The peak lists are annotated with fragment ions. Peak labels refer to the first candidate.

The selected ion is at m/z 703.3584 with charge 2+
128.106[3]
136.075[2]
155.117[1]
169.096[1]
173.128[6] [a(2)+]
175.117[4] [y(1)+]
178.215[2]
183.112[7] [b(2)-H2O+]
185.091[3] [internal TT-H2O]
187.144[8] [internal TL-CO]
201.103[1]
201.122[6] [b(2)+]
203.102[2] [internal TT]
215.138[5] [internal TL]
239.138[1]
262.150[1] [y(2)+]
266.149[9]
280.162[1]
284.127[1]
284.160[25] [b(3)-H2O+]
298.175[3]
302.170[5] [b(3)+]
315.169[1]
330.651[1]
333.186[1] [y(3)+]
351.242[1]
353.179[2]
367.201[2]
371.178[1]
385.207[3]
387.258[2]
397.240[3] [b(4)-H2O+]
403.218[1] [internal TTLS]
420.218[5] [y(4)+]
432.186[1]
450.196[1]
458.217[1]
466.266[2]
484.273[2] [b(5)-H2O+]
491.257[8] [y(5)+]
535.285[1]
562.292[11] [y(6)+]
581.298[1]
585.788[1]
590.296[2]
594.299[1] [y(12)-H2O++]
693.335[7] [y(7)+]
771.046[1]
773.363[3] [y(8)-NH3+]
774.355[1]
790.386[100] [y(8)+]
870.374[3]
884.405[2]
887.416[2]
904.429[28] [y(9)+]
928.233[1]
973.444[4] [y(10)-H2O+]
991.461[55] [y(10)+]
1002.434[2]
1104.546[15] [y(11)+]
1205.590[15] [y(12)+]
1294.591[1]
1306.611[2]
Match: VTTLSNPMAASASR
ID confidence: 99%
Modified residues: none | Elemental formula: C57H100N18O21S | Precursor error: -0.6 ppm | Bond coverage: 12 of 13 | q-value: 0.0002 | Order taken from the database: V1-T2

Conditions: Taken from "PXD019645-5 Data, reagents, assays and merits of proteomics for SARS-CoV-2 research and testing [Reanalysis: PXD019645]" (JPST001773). Proteins were subjected to digestion with trypsin. Spectra from Orbitrap Fusion Lumos.